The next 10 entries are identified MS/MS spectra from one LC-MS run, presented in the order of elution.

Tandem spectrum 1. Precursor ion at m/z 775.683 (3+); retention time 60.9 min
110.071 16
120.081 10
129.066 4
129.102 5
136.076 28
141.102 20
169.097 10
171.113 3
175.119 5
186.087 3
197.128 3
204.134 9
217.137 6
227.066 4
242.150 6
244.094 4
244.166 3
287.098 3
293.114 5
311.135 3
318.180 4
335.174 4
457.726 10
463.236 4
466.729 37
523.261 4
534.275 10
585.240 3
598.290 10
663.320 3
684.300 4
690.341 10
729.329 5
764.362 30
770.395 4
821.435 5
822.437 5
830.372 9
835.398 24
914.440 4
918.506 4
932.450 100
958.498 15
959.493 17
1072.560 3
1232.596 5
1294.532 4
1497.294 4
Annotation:
  204.134 y2 +GK
  335.174 y3 +M
  463.236 y4 +Q
  534.275 y5 +A
  663.320 y6 +E
  764.362 y7 +T
  835.398 y8 +A
  932.450 y9 +P
  466.729 y9++
  830.372 b8
  1294.532 b12
  129.102 y1-H2O
  914.440 y9-H2O
  457.726 y9-H2O++
  585.240 b6-NH3
  684.300 b7-NH3
  217.137 a2
  129.066 int. GA
  141.102 int. PA-CO
  169.097 int. PA
  171.113 int. AV
  197.128 int. VP
  244.094 int. DGA
  287.098 int. NDG
  293.114 int. EY
  136.076 immonium Y
Proposed peptide: MLNDGAVEYEDGVPATEAQMGK - 90%
Chemical formula: C97H153N25O37S2

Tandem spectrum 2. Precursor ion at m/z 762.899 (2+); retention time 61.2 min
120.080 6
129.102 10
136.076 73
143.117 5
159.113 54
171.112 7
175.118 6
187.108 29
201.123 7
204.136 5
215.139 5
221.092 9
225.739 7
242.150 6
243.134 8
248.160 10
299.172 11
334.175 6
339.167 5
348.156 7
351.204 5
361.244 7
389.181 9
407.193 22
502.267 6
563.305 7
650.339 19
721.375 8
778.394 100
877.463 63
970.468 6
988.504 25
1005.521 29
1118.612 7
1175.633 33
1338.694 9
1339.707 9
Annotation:
  248.160 y2 +TK
  361.244 y3 +L
  563.305 y5 +SD
  650.339 y6 +S
  721.375 y7 +A
  778.394 y8 +G
  877.463 y9 +V
  1005.521 y10 +Q
  1118.612 y11 +L
  1175.633 y12 +G
  1338.694 y13 +Y
  187.108 b2 +SV
  407.193 b4 +YG
  129.102 y1-H2O
  988.504 y10-NH3
  389.181 b4-H2O
  502.267 b5-H2O
  159.113 a2
  143.117 int. GL-CO
  171.112 int. GL
  215.139 int. LT
  221.092 int. YG
  242.150 int. LQ
  299.172 int. GLQ
  334.175 int. YGL
  136.076 immonium Y
  1339.707 y13 isotope
Proposed peptide: SVYGLQVGASSDLTK - 99%
Chemical formula: C66H109N17O24

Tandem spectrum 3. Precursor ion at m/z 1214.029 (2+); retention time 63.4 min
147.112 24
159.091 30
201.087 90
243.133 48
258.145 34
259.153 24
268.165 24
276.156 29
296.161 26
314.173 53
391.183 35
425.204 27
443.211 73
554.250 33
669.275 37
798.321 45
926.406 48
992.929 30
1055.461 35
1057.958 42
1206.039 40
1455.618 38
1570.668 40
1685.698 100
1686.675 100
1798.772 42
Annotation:
  147.112 y1 +K
  276.156 y2 +E
  391.183 y3 +D
  554.250 y4 +Y
  669.275 y5 +D
  798.321 y6 +E
  926.406 y7 +K
  1055.461 y8 +E
  1455.618 y12
  1570.668 y13 +D
  1685.698 y14 +D
  1798.772 y15 +L
  992.929 y16++ +W
  201.087 b2 +EA
  314.173 b3 +L
  443.211 b4 +E
  258.145 y2-H2O
  296.161 b3-H2O
  425.204 b4-H2O
  243.133 int. LE
  159.091 immonium W
Proposed peptide: EALEWLDDNQSAEKEDYDEK - 99%
Chemical formula: C103H151N25O43

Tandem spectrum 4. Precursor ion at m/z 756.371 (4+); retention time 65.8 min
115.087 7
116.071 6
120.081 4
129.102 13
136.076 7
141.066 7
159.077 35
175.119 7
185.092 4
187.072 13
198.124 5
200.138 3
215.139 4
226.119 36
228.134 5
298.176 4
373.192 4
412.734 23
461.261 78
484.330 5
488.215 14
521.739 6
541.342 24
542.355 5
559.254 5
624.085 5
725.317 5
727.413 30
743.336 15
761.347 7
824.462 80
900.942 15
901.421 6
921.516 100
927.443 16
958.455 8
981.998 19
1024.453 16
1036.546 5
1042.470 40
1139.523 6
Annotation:
  175.119 y1 +R
  484.330 y4 +PVL
  541.342 y5 +G
  727.413 y7 +GE
  824.462 y8 +P
  412.734 y8++
  921.516 y9 +P
  461.261 y9++
  1036.546 y10 +D
  981.998 y18++
  187.072 b2 +DA
  559.254 b5 +PQF
  1042.470 b10-H2O
  1139.523 b11-H2O
  927.443 b17-H2O++
  159.077 a2
  198.124 int. PQ-CO
  215.139 int. TL
  226.119 int. PQ
  488.215 int. PQFD
  120.081 immonium F
Proposed peptide: DAPQFDATTLPDDKKDLDDPPGEGPVLR - 90%
Chemical formula: C131H204N34O48

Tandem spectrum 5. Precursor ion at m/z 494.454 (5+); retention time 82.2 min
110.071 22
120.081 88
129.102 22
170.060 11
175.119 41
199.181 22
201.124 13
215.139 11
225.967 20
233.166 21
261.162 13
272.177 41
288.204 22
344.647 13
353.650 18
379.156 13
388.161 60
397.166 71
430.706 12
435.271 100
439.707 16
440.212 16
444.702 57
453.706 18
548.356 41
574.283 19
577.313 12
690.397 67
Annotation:
  175.119 y1 +R
  288.204 y2 +L
  435.271 y3 +F
  548.356 y4 +L
  353.650 b7++
  397.166 b8++ +S
  453.706 b9++ +I
  574.283 b16+++
  344.647 b7-H2O++
  388.161 b8-H2O++
  444.702 b9-H2O++
  201.124 int. SI
  215.139 int. IT
  233.166 int. LF-CO
  261.162 int. LF
  110.071 immonium H
  120.081 immonium F
Proposed peptide: HGSAHTDSIITEDKEVAELFLR - 90%
Chemical formula: C107H170N30O37

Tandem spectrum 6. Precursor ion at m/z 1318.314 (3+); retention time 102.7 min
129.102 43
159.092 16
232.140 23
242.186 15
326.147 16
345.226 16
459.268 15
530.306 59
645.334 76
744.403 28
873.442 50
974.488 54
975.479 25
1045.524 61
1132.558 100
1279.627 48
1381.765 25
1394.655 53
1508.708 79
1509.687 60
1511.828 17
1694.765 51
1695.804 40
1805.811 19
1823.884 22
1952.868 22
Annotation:
  232.140 y2 +GR
  345.226 y3 +I
  459.268 y4 +N
  530.306 y5 +A
  645.334 y6 +D
  744.403 y7 +V
  873.442 y8 +E
  974.488 y9 +T
  1045.524 y10 +A
  1132.558 y11 +S
  1279.627 y12 +F
  1394.655 y13 +D
  1508.708 y14 +N
  1694.765 y15 +W
  242.186 b2 +LK
  1381.765 b13
  1805.811 y16-NH3
  326.147 int. PNN
  159.092 immonium W
Proposed peptide: LKPNNPLFGSSLIEYSQIEQWNDFSATEVDANIGR - 90%
Chemical formula: C176H266N46O58

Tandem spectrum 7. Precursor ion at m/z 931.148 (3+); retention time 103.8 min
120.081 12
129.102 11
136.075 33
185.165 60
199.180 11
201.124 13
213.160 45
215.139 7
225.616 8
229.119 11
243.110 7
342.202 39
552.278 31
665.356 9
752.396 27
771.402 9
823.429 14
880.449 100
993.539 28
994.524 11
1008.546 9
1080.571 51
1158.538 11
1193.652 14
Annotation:
  552.278 y4
  665.356 y5 +I
  752.396 y6 +S
  823.429 y7 +A
  880.449 y8 +G
  993.539 y9 +L
  1080.571 y10 +S
  1193.652 y11 +I
  213.160 b2 +IV
  342.202 b3 +E
  129.102 y1-H2O
  185.165 a2
  201.124 int. IS
  229.119 int. VE
  243.110 int. NQ
  120.081 immonium F
  136.075 immonium Y
Proposed peptide: IVEVGTFDKLM(+15.99)DYAISLGASINQYK - 90%
Chemical formula: C126H199N29O40S

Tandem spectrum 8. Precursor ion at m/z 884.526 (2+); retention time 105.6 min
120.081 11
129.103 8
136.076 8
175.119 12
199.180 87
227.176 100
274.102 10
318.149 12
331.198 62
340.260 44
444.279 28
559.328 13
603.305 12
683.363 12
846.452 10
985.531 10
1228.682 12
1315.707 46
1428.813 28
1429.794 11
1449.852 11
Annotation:
  331.198 y3 +PSK
  444.279 y4 +L
  1228.682 y11
  1315.707 y12 +S
  227.176 b2 +II
  340.260 b3 +L
  129.103 y1-H2O
  199.180 a2
Proposed peptide: IILLSDDSLIQLLPSK - 90%
Chemical formula: C81H142N18O25

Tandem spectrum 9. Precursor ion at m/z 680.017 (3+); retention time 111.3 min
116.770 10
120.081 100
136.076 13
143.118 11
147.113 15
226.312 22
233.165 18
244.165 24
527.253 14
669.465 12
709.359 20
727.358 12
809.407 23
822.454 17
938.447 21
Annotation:
  147.113 y1 +K
  244.165 y2 +P
  809.407 y7
  938.447 y8 +E
  527.253 b5
  727.358 b7 +VT
  709.359 b7-H2O
  120.081 immonium F
  136.076 immonium Y
Proposed peptide: NPSEVVTIFIEDYVSTPK - 90%
Chemical formula: C93H144N20O31

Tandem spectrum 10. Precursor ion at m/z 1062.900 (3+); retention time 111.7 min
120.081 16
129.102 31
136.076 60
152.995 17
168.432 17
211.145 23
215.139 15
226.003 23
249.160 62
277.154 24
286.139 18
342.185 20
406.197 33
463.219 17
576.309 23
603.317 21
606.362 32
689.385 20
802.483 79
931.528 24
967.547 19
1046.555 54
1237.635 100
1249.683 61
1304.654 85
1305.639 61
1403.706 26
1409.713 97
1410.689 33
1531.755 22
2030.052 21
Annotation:
  606.362 y5
  802.483 y7 +PV
  931.528 y8 +E
  1046.555 y9 +D
  1304.654 y11 +EE
  1403.706 y12 +V
  1531.755 y13 +Q
  1249.683 y22++
  277.154 b2 +LY
  406.197 b3 +E
  576.309 b5 +LG
  689.385 b6 +L
  129.102 y1-H2O
  249.160 a2
  211.145 int. LP
  342.185 int. PLM
  463.219 int. YELG
  120.081 immonium F
  136.076 immonium Y
Proposed peptide: LYELGLPLMKPSSIIQVEEDEPVLQAFK - 90%
Chemical formula: C147H236N32O44S

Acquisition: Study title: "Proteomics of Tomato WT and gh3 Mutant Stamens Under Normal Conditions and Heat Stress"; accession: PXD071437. The specimen is from Solanum lycopersicum. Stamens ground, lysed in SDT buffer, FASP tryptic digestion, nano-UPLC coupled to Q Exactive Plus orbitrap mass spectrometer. Sample details: strain: Micro-Tom; material: stamens from 10 mm floral buds. Digestion: trypsin.